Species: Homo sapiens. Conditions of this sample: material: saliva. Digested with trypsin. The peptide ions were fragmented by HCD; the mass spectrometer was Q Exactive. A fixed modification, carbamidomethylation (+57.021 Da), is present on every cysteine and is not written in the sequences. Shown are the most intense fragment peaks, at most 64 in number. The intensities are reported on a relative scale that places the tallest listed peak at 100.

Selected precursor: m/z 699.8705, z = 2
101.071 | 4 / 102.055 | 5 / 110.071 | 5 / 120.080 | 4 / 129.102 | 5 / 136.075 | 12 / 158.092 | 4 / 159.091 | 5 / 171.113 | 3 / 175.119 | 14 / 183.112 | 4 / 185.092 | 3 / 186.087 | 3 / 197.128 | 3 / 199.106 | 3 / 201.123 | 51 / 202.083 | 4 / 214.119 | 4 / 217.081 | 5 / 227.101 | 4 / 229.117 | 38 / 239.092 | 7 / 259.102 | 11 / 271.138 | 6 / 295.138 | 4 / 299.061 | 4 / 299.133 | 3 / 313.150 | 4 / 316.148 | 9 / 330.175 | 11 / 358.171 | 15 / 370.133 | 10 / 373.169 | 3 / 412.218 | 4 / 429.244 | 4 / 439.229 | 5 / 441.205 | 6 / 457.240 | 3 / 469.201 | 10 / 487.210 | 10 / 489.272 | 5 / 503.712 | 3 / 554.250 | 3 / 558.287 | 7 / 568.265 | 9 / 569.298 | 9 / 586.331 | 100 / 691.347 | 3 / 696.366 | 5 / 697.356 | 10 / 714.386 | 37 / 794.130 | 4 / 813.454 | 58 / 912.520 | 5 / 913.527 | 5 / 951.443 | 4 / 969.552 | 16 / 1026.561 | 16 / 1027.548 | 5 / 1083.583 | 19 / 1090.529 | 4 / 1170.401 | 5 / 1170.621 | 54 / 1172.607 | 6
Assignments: -
Top hit: unknown